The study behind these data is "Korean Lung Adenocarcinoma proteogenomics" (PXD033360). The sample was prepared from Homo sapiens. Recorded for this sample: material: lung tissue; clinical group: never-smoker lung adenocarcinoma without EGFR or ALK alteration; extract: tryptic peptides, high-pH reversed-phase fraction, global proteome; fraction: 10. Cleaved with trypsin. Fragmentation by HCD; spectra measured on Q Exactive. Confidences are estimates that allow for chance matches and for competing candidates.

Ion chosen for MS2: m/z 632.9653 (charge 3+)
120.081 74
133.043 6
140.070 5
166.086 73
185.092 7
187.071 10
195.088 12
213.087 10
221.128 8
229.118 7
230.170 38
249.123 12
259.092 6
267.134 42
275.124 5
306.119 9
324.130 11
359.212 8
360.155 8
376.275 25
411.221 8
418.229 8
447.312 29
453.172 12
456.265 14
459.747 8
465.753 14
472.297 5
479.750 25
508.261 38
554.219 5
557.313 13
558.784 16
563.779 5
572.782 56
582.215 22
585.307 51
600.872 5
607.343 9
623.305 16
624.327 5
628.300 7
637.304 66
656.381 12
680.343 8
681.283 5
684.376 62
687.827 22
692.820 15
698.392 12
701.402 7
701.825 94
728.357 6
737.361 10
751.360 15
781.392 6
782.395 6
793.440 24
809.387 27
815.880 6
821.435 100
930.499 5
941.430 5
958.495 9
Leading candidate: (+229.16)-PEEVHHGEEEVETF (0.99)
Modifications: a TMT 6/10/11-plex tag on the N-terminus | Elemental formula: C80[13C]4H122N19[15N]O30 | Monoisotopic mass: 1895.8740 Da | Error: +0.0 ppm | Explained intensity: 74% | Bond coverage: 12 of 13 | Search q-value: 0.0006 | Residues whose order the peaks leave open: P1-E2
Peaks accounted for: Imm-F = 120.081, y1 = 166.086, internal GE = 187.071, internal HG = 195.088, internal EV = 229.118, whole tag = 230.170, y2-H2O = 249.123, internal EE = 259.092, y2 = 267.134, internal HH = 275.124, internal HGE-H2O = 306.119, internal HGE = 324.130, b5++ = 411.221, internal HGEE = 453.172, b2 = 456.265, b6++ = 479.750, b7++ = 508.261, a3 = 557.313, b8-H2O++ = 563.779, b8++ = 572.782, b3 = 585.307, b9-H2O++ = 628.300, b9++ = 637.304, a4 = 656.381, b4 = 684.376, b10-H2O++ = 692.820, b10++ = 701.825, b11++ = 751.360, a5 = 793.440, b12++ = 815.880, b5 = 821.435, a6 = 930.499, b6 = 958.495